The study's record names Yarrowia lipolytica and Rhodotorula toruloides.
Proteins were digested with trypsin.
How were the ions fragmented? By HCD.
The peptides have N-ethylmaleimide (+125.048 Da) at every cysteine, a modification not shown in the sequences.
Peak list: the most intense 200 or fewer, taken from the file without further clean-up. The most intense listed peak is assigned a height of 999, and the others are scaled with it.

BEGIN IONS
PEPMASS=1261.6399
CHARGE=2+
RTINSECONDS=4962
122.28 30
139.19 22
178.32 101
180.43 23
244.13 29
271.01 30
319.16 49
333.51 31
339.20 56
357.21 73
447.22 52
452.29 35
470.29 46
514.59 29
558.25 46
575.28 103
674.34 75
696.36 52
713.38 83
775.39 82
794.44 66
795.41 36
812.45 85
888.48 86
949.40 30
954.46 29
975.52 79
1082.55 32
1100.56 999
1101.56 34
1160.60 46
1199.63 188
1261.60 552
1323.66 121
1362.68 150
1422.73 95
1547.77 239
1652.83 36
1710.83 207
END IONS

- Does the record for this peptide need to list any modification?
  No modifications to list.

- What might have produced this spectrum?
  1. AATLINEVYGQYVPDLTVQQGDK (secure, 99%)

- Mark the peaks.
  319.16 [y3], 447.22 [y4], 575.28 [y5], 674.34 [y6], 775.39 [y7], 888.48 [y8], 1100.56 [y10], 1199.63 [y11], 1362.68 [y12], 1547.77 [y14], 1710.83 [y15], 244.13 [b3], 357.21 [b4], 470.29 [b5], 713.38 [b7], 812.45 [b8], 975.52 [b9], 1160.60 [b11], 1323.66 [b12], 1422.73 [b13], 558.25 [y5-NH3], 1082.55 [y10-H2O], 339.20 [b4-H2O], 452.29 [b5-H2O], 696.36 [b7-NH3], 794.44 [b8-H2O], 795.41 [b8-NH3], 1101.56 [y10 13C]

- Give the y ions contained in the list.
  y3, y4, y5, y6, y7, y8, y10, y11, y12, y14 and y15.